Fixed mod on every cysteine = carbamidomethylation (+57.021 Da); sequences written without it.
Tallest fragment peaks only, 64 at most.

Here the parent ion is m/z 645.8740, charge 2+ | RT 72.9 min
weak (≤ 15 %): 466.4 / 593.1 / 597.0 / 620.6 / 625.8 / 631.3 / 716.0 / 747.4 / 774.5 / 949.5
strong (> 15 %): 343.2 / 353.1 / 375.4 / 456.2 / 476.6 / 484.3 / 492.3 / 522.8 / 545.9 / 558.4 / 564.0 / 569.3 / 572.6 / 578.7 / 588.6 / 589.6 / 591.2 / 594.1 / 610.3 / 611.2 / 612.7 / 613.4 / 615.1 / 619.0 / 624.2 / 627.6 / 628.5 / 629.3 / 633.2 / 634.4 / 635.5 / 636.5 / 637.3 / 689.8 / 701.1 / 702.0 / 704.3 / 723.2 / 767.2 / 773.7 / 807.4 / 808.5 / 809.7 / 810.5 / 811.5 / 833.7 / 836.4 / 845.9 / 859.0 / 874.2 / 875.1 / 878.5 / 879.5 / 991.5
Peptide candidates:
1) LSVLAGDFLLSR, 99%
Mods: none | Calculated monoisotopic mass: 1289.7343 Da | Intensity explained: 16% | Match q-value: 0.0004
Peak annotations:
y3: 375.4
b5-H2O: 466.4
b5: 484.3
y10^2+: 545.9
y7: 807.4
y7 M+1: 808.5
y8: 878.5
y8 M+1: 879.5
y9: 991.5

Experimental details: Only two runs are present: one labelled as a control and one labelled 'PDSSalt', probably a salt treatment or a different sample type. Proteins were cut into peptides with trypsin. Frag. method: CID. The fragment scans are low resolution (about ±0.5 m/z).